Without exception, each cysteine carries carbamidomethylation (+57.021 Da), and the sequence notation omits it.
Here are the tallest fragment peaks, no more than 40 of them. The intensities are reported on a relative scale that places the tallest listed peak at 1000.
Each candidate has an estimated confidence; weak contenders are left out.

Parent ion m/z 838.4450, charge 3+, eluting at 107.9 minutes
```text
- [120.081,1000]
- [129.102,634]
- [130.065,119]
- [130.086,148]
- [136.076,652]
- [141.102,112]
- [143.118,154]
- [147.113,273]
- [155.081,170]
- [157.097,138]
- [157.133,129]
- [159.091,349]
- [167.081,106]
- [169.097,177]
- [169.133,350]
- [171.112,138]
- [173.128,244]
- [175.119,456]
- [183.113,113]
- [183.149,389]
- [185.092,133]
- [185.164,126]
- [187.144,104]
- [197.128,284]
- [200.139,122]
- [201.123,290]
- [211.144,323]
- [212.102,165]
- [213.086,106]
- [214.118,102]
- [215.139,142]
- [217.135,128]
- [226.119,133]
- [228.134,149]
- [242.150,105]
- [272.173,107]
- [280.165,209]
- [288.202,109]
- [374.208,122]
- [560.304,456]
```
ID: no confident match

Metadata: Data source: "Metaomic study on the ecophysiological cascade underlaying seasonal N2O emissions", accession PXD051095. Bead-beating in TEAB/NaDOC/B-PER, TCA precipitation, urea, DTT/IAA, trypsin digestion, HLB SPE; nanoLC C18 150-min gradient on Q Exactive Plus, DDA top10 HCD. Sample conditions: organism: wastewater treatment plant microbial community; extract: total protein, tryptic peptides. Proteins were cut into peptides with trypsin. The measurements used Q Exactive Plus as the mass spectrometer and HCD for fragmentation.